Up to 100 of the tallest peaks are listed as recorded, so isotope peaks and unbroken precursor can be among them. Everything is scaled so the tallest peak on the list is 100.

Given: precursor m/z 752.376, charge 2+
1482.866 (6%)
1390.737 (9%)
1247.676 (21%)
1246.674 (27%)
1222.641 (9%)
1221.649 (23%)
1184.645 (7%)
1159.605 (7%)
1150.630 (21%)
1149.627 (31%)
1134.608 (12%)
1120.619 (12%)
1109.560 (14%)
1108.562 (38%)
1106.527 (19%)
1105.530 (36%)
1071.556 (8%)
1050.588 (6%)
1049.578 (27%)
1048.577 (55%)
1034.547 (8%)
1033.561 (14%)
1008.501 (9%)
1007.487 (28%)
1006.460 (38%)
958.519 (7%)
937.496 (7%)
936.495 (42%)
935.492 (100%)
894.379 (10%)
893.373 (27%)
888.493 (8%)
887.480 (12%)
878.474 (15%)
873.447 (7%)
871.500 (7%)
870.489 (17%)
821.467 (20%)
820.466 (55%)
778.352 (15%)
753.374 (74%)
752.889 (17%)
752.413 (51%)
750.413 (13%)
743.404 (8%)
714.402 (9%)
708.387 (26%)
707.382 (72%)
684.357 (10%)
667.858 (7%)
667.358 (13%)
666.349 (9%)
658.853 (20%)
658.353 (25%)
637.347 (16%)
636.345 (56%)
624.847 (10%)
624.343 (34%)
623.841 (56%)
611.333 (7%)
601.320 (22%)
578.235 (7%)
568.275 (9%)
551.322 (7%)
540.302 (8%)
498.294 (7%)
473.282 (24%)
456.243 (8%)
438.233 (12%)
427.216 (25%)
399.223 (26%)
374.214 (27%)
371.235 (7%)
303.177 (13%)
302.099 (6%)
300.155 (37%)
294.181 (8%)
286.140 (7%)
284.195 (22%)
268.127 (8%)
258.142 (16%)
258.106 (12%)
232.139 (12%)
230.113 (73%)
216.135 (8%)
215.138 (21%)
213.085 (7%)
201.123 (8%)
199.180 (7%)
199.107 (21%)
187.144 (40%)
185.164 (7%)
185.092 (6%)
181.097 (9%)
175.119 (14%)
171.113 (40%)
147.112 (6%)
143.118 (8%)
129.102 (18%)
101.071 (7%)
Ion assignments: 175.12 = y1 +R, 578.24 = y4 +ENC[Carbamidomethyl], 778.35 = y6 +SL, 893.37 = y7 +D, 1006.46 = y8 +L, 1105.53 = y9 +V, 300.16 = b3 +ADL, 399.22 = b4 +V, 498.29 = b5 +V, 894.38 = y7 M+1, 1106.53 = y9 M+1
Best match: ADLVVLDSLENC[Carbamidomethyl]R (90%)
Mods: carbamidomethylation on C12; Calculated monoisotopic mass: 1502.7399 Da; Intensity explained: 12%; Backbone bonds with an ion: 7 of 12; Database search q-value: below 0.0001
Another precursor seems to contribute: LGSPTLDLAYVAAGR [z=2] - 171.11 = b2, 232.14 = y2, 258.14 = b3, 303.18 = y3, 374.21 = y4, 456.24 = b5, 473.28 = y5, 636.35 = y6, 684.36 = b7, 707.38 = y7, 820.47 = y8, 935.49 = y9, 1048.58 = y10, 1149.63 = y11, 1246.67 = y12, 1390.74 = y14

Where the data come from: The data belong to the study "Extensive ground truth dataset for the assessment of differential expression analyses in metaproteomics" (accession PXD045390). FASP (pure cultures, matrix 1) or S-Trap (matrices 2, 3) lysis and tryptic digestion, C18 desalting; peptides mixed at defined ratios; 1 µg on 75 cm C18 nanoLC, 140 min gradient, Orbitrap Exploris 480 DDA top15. For digestion, trypsin was used. Fragmentation: HCD; instrument: Orbitrap Exploris 480.